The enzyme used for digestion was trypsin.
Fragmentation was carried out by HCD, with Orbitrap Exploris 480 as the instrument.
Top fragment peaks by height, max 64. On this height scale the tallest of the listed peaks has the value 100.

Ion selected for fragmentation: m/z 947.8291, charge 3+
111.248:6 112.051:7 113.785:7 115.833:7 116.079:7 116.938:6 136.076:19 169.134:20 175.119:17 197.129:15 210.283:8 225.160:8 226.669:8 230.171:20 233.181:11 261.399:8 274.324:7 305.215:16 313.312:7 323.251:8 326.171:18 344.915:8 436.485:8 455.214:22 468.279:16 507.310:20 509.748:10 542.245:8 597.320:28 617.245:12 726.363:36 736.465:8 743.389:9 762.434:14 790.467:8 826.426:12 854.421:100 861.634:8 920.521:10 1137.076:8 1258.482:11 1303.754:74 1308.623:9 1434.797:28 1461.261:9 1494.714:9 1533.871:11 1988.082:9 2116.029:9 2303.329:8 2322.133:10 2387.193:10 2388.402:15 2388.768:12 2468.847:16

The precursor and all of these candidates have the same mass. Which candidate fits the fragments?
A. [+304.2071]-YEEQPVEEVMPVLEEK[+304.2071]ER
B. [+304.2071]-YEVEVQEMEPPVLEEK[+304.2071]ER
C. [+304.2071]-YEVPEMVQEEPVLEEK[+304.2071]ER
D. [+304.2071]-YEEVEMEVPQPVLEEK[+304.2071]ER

A, peptide [+304.2071]-YEEQPVEEVMPVLEEK[+304.2071]ER.

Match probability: 0.99
Peak labels: 136.076 (imm. Y), 169.134 (PV-CO internal), 175.119 (y1), 197.129 (PV internal), 305.215 (whole tag), 326.171 (PVE internal), 455.214 (PVEE internal), 468.279 (b1), 597.320 (b2), 726.363 (b3), 736.465 (y3), 826.426 (a4), 854.421 (b4), 1303.754 (y8), 1308.623 (b8), 1434.797 (y9), 1533.871 (y10), 1988.082 (y14)